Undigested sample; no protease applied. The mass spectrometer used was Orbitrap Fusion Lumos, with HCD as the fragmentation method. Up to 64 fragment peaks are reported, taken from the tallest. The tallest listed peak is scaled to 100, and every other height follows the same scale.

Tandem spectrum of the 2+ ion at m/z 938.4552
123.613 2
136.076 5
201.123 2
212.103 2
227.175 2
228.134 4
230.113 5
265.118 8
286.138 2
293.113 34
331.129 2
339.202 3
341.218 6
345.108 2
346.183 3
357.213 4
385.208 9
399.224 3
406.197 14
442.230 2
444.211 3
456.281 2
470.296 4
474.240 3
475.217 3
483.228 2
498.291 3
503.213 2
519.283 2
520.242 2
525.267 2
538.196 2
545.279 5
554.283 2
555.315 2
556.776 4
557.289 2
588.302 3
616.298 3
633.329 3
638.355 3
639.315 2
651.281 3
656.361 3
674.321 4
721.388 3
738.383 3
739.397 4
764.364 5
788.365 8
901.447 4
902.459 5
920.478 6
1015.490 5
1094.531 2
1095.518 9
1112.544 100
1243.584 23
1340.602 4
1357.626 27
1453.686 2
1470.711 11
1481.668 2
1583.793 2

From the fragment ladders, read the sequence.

The neutral mass is 1874.896 Da for the 2+ precursor at m/z 938.4552.

For the y series, read from the C-terminus and start from water plus a proton (19.018):
y 545.279: +526.261 = an unread stretch
y 674.321: +129.042 = E
y 788.365: +114.044 = N
y 901.447: +113.082 = L/I
y 1015.490: +114.043 = N
y 1112.544: +97.054 = P
y 1243.584: +131.040 = M
y 1357.626: +114.042 = N
y 1470.711: +113.085 = L/I
y 1583.793: +113.082 = L/I
Beyond the last y ion, up to the whole peptide (MH+): 292.11 = perhaps E + Y (order unknown)

The b-ion series, read from the N-terminus, with a start of 1.007 (one proton):
b2 293.113: +292.106 = perhaps E + Y (order unknown)
b3 406.197: +113.084 = L/I
b4 519.283: +113.086 = L/I
b5 633.329: +114.046 = N
b6 764.364: +131.035 = M

The steps fix (292.106 Da)LLNMPNLNE(526.261 Da), where a mass stands for residues that they leave open. L is written for L/I.

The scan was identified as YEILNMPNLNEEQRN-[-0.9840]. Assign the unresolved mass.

292.106 Da is YE, whose residues add up to 292.106.
526.261 Da is EQRN-[-0.9840], whose residues add up to 526.261.
Its calculated mass is 1874.894 Da, and the precursor gives 1874.896.

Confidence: secure, 99%
Fragment matches:
- 136.08: Y immonium
- 212.10: int PN
- 227.18: int IL
- 228.13: int LN
- 265.12: a2
- 293.11: b2
- 341.22: int ILN
- 406.20: b3
- 519.28: b4
- 545.28: y4
- 556.78: y9++
- 616.30: b5-NH3
- 633.33: b5
- 674.32: y5
- 764.36: b6
- 788.37: y6
- 901.45: y7
- 1015.49: y8
- 1094.53: y9-H2O
- 1095.52: y9-NH3
- 1112.54: y9
- 1243.58: y10
- 1340.60: y11-NH3
- 1357.63: y11
- 1453.69: y12-NH3
- 1470.71: y12
- 1583.79: y13